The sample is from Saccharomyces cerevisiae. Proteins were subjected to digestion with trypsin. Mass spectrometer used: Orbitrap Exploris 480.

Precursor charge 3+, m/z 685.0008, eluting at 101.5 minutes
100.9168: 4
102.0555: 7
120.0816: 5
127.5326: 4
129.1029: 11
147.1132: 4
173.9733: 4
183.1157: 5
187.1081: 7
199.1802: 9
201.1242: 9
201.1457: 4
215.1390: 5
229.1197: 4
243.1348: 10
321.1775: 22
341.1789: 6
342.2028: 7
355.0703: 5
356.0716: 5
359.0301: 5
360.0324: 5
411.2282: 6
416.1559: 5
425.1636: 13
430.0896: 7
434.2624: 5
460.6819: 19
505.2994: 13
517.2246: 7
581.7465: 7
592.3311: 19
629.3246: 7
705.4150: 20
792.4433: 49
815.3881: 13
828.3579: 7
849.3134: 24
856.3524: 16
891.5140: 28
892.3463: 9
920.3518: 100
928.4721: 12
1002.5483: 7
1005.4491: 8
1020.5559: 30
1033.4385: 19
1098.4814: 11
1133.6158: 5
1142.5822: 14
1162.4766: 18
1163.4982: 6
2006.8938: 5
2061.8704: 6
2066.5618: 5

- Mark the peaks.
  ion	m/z
y1	147.1132
y3	321.1775
y4	434.2624
y5	505.2994
y6	592.3311
y7	705.4150
y8	792.4433
y9	891.5140
y10	1020.5559
b8	849.3134
b8 2+	425.1636
b9	920.3518
b9 2+	460.6819
b10	1033.4385
b10 2+	517.2246
b11	1162.4766
b11 2+	581.7465
y1-H2O	129.1029
y10-H2O	1002.5483
b8-H2O 2+	416.1559
b9-CH4SO	856.3524
b11-CH4SO	1098.4814
a10	1005.4491
VS internal	187.1081
SL internal	201.1242
IE-CO internal	215.1390
EV internal	229.1197
IE internal	243.1348
IEV internal	342.2028
Imm-E	102.0555

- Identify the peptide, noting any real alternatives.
  NRM[Oxidation]DSDGGAIEVSLSAISSK (prob. 99%)